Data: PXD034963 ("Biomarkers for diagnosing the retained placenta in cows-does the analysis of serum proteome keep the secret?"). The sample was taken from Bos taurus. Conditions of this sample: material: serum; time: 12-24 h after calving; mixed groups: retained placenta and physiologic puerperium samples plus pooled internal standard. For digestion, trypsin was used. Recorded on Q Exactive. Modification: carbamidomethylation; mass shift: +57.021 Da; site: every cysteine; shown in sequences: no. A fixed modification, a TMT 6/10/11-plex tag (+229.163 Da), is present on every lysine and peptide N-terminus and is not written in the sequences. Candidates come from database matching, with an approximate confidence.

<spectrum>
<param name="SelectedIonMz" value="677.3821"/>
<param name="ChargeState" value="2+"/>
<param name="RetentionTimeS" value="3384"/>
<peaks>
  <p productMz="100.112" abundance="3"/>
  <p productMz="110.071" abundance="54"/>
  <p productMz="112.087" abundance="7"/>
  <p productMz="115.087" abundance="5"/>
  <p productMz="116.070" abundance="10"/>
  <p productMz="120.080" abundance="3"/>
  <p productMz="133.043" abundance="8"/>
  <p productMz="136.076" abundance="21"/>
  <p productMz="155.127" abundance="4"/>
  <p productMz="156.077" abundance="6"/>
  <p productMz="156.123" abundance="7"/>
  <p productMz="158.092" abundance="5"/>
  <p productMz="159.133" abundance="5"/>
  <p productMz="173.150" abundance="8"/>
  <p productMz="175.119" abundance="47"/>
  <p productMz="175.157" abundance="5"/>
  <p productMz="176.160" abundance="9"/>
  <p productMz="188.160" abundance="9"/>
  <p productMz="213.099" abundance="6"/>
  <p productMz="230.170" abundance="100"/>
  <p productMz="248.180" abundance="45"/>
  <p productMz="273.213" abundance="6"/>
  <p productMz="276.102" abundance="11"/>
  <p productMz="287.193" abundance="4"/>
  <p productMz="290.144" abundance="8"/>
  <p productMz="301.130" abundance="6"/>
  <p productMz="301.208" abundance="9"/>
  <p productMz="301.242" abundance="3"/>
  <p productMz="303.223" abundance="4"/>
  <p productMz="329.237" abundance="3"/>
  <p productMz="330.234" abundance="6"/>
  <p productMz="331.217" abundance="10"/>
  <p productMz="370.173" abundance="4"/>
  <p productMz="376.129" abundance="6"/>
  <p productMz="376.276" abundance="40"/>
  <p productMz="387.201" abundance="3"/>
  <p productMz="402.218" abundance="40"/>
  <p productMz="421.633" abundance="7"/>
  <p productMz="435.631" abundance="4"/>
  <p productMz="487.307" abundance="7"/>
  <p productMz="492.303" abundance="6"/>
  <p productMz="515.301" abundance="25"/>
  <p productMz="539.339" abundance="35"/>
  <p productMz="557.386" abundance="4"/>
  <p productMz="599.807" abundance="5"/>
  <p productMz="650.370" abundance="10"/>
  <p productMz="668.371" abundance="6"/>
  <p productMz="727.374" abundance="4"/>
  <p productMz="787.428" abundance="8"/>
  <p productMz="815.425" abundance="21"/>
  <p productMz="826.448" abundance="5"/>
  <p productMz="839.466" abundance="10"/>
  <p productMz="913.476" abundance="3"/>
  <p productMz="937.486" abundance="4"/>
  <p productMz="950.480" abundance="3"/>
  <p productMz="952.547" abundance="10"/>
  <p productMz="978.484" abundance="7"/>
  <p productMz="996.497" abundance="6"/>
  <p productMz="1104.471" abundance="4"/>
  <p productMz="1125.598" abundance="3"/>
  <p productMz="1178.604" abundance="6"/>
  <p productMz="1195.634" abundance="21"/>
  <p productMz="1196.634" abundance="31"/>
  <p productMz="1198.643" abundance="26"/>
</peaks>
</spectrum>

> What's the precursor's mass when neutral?
The calculation (m/z − 1.00728) × 2 returns 1352.750 Da.

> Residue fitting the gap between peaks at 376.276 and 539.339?
The gap equals 163.063 and corresponds to tyrosine (Y), which has a residue mass of 163.063.

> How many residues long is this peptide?
7 amino acid residues.

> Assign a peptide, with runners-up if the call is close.
GDLYHYK
Confidence in the match: high, 85%

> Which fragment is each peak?
376.276 = y1, 539.339 = y2, 839.466 = y4, 952.547 = y5, 287.193 = b1, 402.218 = b2, 515.301 = b3, 815.425 = b5, 978.484 = b6, 487.307 = a3, 787.428 = a5, 668.371 = precursor-18^2, 110.071 = imm H, 136.076 = imm Y, 230.170 = tag ion